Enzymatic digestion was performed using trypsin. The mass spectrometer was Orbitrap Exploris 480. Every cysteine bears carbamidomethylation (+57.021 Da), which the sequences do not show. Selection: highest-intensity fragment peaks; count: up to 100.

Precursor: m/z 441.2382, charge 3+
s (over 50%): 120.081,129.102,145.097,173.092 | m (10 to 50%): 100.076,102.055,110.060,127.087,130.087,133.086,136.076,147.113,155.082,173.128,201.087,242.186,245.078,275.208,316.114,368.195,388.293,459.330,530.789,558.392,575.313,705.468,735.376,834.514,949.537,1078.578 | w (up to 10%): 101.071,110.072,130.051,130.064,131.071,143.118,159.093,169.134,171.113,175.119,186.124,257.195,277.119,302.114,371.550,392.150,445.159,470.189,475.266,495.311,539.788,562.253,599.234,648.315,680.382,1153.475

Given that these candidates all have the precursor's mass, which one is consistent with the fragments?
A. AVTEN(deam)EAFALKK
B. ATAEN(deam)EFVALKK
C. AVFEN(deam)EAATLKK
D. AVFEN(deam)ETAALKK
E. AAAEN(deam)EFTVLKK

B. Matched b and y ions: 5 for A, 11 for B, 5 for C, 6 for D and 3 for E.

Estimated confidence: very high, 99%
Marked peaks:
102.055 imm E
120.081 imm F
129.102 y1-H2O
130.087 y1-NH3
143.118 internal VA-CO
145.097 a2
147.113 y1
155.082 b2-H2O
171.113 internal VA
173.092 b2
201.087 internal AE
242.186 internal LK
245.078 internal EN(deam)
257.195 y2-H2O
275.208 y2
277.119 internal EF
316.114 internal AEN(deam)
388.293 y3
445.159 internal AEN(deam)E
459.330 y4
470.189 b5-H2O
530.789 y9-H2O++
539.788 y9++
575.313 y10++
599.234 b6-H2O
705.468 y6
834.514 y7
949.537 y8
1078.578 y9